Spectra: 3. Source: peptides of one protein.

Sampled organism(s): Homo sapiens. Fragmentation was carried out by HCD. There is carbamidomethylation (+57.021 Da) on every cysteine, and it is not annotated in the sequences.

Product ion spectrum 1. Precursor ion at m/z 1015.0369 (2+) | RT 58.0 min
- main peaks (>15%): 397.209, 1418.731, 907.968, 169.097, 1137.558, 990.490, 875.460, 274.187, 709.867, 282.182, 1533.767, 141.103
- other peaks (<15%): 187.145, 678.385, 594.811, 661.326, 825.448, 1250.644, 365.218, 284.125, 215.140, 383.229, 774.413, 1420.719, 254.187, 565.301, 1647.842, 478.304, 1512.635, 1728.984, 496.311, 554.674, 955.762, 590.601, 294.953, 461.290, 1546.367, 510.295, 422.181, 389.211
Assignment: TIPAIDPALFN[+0.9840]TISQGDVR
Certainty: 99%
Also possible: none
Matched peaks:
  274.187 y2
  389.211 y3
  661.326 y6
  774.413 y7
  875.460 y8
  990.490 y9
  1137.558 y10
  1250.644 y11
  1418.731 y13
  709.867 y13++
  1533.767 y14
  907.968 y17++
  215.140 b2
  383.229 b4
  496.311 b5
  365.218 b4-H2O
  478.304 b5-H2O
  187.145 a2
  141.103 PA-CO internal
  169.097 PA internal
  282.182 IPA internal
  284.125 DPA internal
  397.209 PAID internal
  565.301 PAIDPA internal

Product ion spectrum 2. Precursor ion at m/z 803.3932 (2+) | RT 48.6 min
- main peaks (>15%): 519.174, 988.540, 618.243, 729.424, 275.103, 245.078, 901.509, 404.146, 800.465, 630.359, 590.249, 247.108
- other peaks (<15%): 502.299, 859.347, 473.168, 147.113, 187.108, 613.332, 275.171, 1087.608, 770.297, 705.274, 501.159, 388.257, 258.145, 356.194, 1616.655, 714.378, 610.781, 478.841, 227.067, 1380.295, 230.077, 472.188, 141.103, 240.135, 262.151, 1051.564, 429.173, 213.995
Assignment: [-17.0265]-QYEDVSTAVQNLQK
Certainty: 99%
Also possible: none
Matched peaks:
  147.113 y1
  275.171 y2
  388.257 y3
  502.299 y4
  630.359 y5
  729.424 y6
  800.465 y7
  901.509 y8
  988.540 y9
  1087.608 y10
  275.103 b2
  404.146 b3
  519.174 b4
  618.243 b5
  705.274 b6
  258.145 y2-NH3
  613.332 y5-NH3
  501.159 b4-H2O
  859.347 b8-H2O
  247.108 a2
  590.249 a5
  187.108 VS internal
  227.067 ED-H2O internal
  245.078 ED internal
  356.194 QNL internal

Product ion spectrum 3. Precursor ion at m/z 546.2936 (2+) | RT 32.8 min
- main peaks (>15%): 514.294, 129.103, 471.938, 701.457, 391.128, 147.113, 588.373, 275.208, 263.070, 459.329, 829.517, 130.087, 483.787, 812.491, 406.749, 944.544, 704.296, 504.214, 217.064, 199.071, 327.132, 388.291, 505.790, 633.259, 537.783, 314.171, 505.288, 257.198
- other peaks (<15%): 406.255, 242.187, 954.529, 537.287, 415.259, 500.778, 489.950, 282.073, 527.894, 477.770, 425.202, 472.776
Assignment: M[+15.9949]DQLEALKK
Certainty: 99%
Also possible: none
Matched peaks:
  147.113 y1
  275.208 y2
  388.291 y3
  459.329 y4
  588.373 y5
  701.457 y6
  829.517 y7
  415.259 y7++
  944.544 y8
  472.776 y8++
  263.070 b2
  391.128 b3
  504.214 b4
  633.259 b5
  704.296 b6
  129.103 y1-H2O
  130.087 y1-NH3
  257.198 y2-H2O
  812.491 y7-NH3
  406.255 y7-H2O++
  406.749 y7-NH3++
  199.071 b2-CH4SO
  327.132 b3-CH4SO
  514.294 p-CH4SO++
  537.287 p-H2O++
  537.783 p-NH3++
  242.187 LK internal
  314.171 LEA internal

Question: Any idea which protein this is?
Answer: Vacuolar protein sorting-associated protein VTA1 homolog (VTA1, Q9NP79).

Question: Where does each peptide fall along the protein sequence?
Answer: MDQLEALKK (64-72), TIPAIDPALFNTISQGDVR (245-263), QYEDVSTAVQNLQK (284-297).

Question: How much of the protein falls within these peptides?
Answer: Coverage = 42/307 residues = 14%.